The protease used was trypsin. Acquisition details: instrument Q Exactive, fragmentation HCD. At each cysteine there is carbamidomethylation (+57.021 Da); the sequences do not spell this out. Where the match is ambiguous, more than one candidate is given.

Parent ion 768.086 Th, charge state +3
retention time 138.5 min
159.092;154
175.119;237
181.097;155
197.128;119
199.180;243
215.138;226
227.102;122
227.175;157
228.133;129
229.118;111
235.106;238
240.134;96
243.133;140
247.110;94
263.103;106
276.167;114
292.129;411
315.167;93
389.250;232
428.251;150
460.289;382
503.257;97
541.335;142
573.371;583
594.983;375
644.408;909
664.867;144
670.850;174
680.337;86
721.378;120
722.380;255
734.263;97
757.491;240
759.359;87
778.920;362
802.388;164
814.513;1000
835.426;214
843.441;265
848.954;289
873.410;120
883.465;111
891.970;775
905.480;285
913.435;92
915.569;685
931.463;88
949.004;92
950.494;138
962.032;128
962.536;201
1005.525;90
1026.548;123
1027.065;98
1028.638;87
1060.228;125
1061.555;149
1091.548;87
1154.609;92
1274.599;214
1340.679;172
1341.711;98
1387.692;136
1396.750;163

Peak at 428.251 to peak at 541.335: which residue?
The two peaks differ by 113.084; this matches leucine or isoleucine (L/I), residue mass 113.084.

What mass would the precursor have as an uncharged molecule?
It comes to 2301.236 Da, via (m/z − 1.00728) × 3.

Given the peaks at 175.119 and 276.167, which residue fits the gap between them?
The step is 101.048; threonine (T) has residue mass 101.048 and matches it.

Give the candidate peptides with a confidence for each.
{"GKEIIVM[Oxidation]GAEDDLTGLAIALTR": "99%"}

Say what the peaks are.
814.513 (y8), 644.408 (y6), 915.569 (y9), 573.371 (y5), 460.289 (y4), 199.180 (int. II-CO), 757.491 (y7), 175.119 (y1), 389.250 (y3), 215.138 (int. LT), 1274.599 (b12), 227.175 (int. II), 428.251 (b4), 541.335 (b5), 243.133 (int. EI), 1387.692 (b13), 721.378 (y14-NH3 2+), 197.128 (int. LT-H2O), 276.167 (y2), 229.118 (int. DL), 247.110 (int. VM[Oxidation]), 315.167 (b3), 1005.525 (b20-NH3 2+), 1028.638 (y10)

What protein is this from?
N(4)-bis(aminopropyl)spermidine synthase (bpsA, O67635), residues 154 to 175.